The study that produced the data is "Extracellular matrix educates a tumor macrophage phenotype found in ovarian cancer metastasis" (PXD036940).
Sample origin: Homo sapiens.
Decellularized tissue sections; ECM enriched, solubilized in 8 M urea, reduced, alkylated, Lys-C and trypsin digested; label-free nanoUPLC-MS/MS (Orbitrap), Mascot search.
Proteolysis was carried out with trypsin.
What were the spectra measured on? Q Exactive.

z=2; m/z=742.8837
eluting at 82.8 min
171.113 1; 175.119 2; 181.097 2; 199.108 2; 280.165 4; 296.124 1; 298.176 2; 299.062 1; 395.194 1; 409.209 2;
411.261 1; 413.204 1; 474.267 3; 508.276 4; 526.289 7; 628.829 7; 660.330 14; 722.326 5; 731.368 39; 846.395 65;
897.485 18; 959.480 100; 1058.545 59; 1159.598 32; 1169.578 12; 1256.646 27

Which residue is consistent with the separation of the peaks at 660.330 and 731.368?
The gap is 71.038, which matches alanine (A), residue mass 71.037.

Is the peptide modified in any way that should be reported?
Yes. Mods: deamidation on N13.

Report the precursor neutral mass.
1483.753 Da. Working: subtract the proton mass 1.00728 from the m/z, then multiply by 2.

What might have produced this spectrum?
LDPTVLDAGELAN(deam)R - fairly confident, 95%

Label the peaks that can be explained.
175.119,y(1)
474.267,y(4)
660.330,y(6)
731.368,y(7)
846.395,y(8)
959.480,y(9)
1058.545,y(10)
1159.598,y(11)
1256.646,y(12)
628.829,y(12)^2+
526.289,b(5)
409.209,b(4)-H2O
508.276,b(5)-H2O
298.176,a(3)
171.113,internal PT-CO
181.097,internal PT-H2O
199.108,internal PT
411.261,internal PTVL
413.204,internal DPTV

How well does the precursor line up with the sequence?
We calculate m/z 742.8832, so the error is +0.7 ppm.

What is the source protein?
Chondroitin sulfate proteoglycan 4 (CSPG4, Q6UVK1), residues 2063 to 2076.

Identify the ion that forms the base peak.
Peak m/z 959.480 -> y(9): the last 9 residues (LDAGELANR), charge 1+.

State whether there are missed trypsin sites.
It has none.